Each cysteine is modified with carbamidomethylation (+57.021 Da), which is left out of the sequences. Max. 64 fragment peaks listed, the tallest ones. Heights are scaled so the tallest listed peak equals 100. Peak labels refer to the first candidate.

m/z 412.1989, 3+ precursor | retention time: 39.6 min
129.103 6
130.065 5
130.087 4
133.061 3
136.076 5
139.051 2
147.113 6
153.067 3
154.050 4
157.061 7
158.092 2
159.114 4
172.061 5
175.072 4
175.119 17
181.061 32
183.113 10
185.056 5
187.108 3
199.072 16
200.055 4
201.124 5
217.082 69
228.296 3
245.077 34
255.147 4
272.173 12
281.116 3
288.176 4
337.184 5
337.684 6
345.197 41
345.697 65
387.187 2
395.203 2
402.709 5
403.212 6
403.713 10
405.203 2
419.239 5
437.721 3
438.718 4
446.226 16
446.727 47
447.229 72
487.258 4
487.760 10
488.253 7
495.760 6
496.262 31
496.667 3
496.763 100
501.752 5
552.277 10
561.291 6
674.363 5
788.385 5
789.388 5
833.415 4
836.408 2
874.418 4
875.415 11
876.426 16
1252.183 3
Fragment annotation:
  175.119 y1
  272.173 y2
  419.239 y3
  288.176 y4^2+
  345.197 y5^2+
  402.709 y6^2+
  446.226 y7^2+
  495.760 y8^2+
  245.077 b2
  158.092 y1-NH3
  255.147 y2-NH3
  874.418 y7-NH3
  217.082 a2
Ranked matches:
#1 DEVSDNRFPR, 99%
Calculated mass: 1233.5738 Da
Mass error: +0.9 ppm
Matched intensity: 27%
Bond coverage: 8 of 9
Residues the ladder does not order: D1-E2

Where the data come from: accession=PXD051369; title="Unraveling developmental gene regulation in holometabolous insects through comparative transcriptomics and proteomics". Organism of origin: Bombyx mori. Sample conditions: material: whole animal; time: pupa, day 3 post-pupation; stage: pupa. Proteins were digested with trypsin. Instrument: Orbitrap Exploris 480 (fragmentation by HCD).